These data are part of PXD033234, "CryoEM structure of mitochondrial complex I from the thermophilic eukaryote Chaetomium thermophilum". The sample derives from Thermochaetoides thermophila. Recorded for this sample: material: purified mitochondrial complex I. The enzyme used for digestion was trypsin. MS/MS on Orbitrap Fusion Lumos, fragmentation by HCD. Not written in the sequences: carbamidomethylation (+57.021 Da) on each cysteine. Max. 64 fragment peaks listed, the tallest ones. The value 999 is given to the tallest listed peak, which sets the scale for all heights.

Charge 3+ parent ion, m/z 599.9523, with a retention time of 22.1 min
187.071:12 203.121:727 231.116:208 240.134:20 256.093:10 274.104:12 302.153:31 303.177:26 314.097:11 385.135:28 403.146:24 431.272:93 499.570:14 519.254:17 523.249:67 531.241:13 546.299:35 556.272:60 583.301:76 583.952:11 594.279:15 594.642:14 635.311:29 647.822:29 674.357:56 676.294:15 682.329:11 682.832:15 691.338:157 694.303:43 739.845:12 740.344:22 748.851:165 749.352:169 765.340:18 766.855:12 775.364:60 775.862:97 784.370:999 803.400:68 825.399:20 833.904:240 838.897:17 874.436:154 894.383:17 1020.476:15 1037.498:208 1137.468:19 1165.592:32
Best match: MVADSEKYAEQDKQR, probability 99%
Modifications: none
Calculated monoisotopic mass: 1796.8363 Da
Share of listed intensity explained: 94%
Cleavages seen: 13 of 14
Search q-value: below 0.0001
From protein: Iron-sulfur cluster biogenesis chaperone, mitochondrial (CTHT_0033740, G0S5V3)
Organism: Chaetomium thermophilum
Identified fragments: int(AD) at 187.071 | a2 at 203.121 | b2 at 231.116 | int(ADS-H2O) at 256.093 | int(ADS) at 274.104 | b3 at 302.153 | y2 at 303.177 | int(ADSE) at 403.146 | y3 at 431.272 | y12^3 at 499.570 | y8^2 at 519.254 | y13^3 at 523.249 | y4 at 546.299 | y14^3 at 556.272 | y9^2 at 583.301 | precursor-NH3^3 at 594.279 | y10^2 at 647.822 | y5 at 674.357 | y11-H2O^2 at 682.329 | y11-H2O^2 isotope at 682.832 | y11^2 at 691.338 | y12-H2O^2 at 739.845 | y12-NH3^2 at 740.344 | y12^2 at 748.851 | y12^2 isotope at 749.352 | y13-H2O^2 at 775.364 | y13-NH3^2 at 775.862 | y13^2 at 784.370 | y6 at 803.400 | y14-NH3^2 at 825.399 | y14^2 at 833.904 | y7 at 874.436 | y8-NH3 at 1020.476 | y8 at 1037.498 | y9 at 1165.592